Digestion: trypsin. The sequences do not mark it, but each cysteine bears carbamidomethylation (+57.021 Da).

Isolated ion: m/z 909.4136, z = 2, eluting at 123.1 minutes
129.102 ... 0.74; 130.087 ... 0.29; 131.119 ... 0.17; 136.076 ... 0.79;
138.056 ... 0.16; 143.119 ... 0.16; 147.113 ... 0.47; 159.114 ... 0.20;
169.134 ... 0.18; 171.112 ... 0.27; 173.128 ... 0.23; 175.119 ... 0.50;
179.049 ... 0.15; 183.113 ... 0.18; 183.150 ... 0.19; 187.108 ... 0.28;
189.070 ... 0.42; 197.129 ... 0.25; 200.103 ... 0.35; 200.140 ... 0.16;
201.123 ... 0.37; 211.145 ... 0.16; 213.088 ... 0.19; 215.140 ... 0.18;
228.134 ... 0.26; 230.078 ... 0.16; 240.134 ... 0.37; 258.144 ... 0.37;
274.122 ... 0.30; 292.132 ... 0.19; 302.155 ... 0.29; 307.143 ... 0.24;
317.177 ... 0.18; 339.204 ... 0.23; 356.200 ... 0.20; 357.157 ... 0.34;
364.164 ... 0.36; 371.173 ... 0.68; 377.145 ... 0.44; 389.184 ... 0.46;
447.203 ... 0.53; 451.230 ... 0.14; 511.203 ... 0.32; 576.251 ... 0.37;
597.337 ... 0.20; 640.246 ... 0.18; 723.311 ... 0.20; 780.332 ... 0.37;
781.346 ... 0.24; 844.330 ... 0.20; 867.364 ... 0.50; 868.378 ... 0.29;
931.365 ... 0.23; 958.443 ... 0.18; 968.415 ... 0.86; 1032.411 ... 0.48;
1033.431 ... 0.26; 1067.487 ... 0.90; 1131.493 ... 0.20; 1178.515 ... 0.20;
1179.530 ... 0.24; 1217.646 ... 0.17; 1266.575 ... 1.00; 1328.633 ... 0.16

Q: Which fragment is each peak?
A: y1+ +K 147.113 | y2+ +C 307.143 | y3+ +G 364.164 | y4+ +M[Oxidation] 511.203 | y5+ +E 640.246 | y7+ +GF 844.330 | y8+ +S 931.365 | y9+ +T 1032.411 | y10+ +V 1131.493 | b2+ +MG 189.070 | b3+ +L 302.155 | b4+ +S 389.184 | y1-H2O+ 129.102 | y1-NH3+ 130.087 | y4-CH4SO+ 447.203 | y6-CH4SO+ 723.311 | y7-CH4SO+ 780.332 | y8-CH4SO+ 867.364 | y9-CH4SO+ 968.415 | y10-CH4SO+ 1067.487 | y12-CH4SO+ 1266.575 | b4-H2O+ 371.173 | int GLS-H2O 240.134 | int GLS 258.144

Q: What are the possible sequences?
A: MGLSVAQVTSGFEM[Oxidation]GCK
Estimated confidence: 99%